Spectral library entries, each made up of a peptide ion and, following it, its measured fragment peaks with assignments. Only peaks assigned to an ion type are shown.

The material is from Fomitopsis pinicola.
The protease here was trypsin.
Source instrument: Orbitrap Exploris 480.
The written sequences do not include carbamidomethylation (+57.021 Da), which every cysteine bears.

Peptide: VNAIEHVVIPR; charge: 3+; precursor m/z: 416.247
158.092 44 y1-17
175.119 100 y1
272.173 37 y2
360.729 44 y6^2+
385.255 25 y3
484.322 31 y4
583.394 68 y5
Confidence: near certain

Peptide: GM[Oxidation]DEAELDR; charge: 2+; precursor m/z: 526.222
175.119 100 y1
603.311 35 y5
732.349 36 y6
847.382 53 y7
Confidence: near certain

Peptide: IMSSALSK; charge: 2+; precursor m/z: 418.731
129.102 32 y1-18
130.086 16 y1-17
147.113 22 y1
216.134 13 y2-18
217.137 100 a2
228.099 22 int. SSA-18
234.145 49 y2
245.132 10 b2
246.107 26 int. SSA
272.161 6 int. SAL
347.229 16 y3
505.297 9 y5
574.325 11 y6-18
592.330 98 y6
705.360 13 y7-18
723.370 61 y7
Confidence: near certain

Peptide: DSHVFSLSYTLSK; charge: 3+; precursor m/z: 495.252
120.081 100 F immonium
129.103 19 y1-18
130.086 7 y1-17
136.076 21 Y immonium
147.113 14 y1
234.146 14 y2
340.126 22 b3
347.225 6 y3
439.195 13 b4
448.277 16 y4
611.345 12 y5
655.284 12 b6-18
673.292 9 b6
698.378 15 y6
Confidence: near certain